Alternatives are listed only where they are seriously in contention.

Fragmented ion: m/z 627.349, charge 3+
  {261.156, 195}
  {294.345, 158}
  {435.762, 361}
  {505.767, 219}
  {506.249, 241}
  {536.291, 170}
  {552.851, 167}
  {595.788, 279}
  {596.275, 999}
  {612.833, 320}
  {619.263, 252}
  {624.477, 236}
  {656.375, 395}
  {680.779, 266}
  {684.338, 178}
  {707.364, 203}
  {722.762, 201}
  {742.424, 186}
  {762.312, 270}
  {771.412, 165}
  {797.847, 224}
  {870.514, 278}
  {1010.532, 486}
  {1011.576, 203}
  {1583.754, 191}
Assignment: TRLENKKPAADPAVVDR
Est. probability: 90%
Monoisotopic mass: 1879.0276 Da
Matched intensity: 35%
Bonds covered: 4 of 16
Source protein: Pentapeptide repeat protein (MXAN_5913, Q1CZX3)
Location: 244-260
Precursor neutral mass: 1879.025 Da
Peak assignments: b7++ at 435.762, y10++ at 505.767, b11++ at 612.833, y6 at 656.375, b6 at 742.424, y7 at 771.412, b7 at 870.514, y10 at 1010.532

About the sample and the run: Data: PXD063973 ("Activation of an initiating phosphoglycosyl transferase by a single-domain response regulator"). The biological source of the sample is Myxococcus xanthus DK 1622. Sample details: strain: DK1622 background; material: cells. The proteins had been digested by trypsin. The instrument was Orbitrap Exploris 480, and the fragmentation method was HCD.